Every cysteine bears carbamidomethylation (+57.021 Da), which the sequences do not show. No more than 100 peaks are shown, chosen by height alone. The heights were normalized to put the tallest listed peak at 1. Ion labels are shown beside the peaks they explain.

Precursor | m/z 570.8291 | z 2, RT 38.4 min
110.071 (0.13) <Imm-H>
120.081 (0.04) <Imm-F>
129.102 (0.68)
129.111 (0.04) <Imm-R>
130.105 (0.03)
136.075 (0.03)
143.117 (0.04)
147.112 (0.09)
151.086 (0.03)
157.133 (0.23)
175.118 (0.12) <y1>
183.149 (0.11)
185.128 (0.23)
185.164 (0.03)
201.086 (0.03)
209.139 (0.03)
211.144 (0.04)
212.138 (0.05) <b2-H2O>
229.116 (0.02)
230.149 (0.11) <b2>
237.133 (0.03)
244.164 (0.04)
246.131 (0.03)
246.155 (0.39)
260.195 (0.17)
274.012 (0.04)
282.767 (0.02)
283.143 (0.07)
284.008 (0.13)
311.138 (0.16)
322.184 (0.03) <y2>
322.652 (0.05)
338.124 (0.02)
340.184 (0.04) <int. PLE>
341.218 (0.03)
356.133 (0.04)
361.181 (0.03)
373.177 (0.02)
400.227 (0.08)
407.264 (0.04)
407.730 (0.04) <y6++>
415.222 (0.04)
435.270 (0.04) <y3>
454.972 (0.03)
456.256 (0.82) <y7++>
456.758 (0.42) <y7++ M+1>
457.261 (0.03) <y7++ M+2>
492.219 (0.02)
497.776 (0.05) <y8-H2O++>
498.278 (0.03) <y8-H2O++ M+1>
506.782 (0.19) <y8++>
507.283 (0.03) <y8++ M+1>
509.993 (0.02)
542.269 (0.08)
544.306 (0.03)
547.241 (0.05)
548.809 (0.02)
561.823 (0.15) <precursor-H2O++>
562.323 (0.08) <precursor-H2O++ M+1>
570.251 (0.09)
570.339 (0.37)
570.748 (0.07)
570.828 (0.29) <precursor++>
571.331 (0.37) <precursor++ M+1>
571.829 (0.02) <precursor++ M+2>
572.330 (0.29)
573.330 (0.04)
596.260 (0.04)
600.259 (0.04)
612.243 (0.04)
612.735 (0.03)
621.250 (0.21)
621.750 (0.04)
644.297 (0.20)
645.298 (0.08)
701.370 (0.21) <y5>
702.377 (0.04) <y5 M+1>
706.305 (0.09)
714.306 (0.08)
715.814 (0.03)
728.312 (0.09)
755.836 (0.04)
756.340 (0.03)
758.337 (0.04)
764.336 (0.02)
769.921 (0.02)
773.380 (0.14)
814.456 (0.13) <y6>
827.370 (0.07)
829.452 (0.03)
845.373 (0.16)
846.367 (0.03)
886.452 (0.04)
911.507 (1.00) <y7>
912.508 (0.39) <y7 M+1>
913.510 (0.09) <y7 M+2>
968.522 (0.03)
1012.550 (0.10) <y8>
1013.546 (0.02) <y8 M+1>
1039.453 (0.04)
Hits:
- KTPLEHIFR (confident, 99%)
Calculated monoisotopic mass: 1139.6451 Da
Error: -1.3 ppm
Intensity explained: 47%
Bonds covered: 7 of 8
Protein: Raftlin (RFTN1, Q14699)
Protein positions: 94-102
Species: Homo sapiens
Observed mass: 1139.644 Da

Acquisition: Species of origin: Homo sapiens. Fragmentation technique: HCD.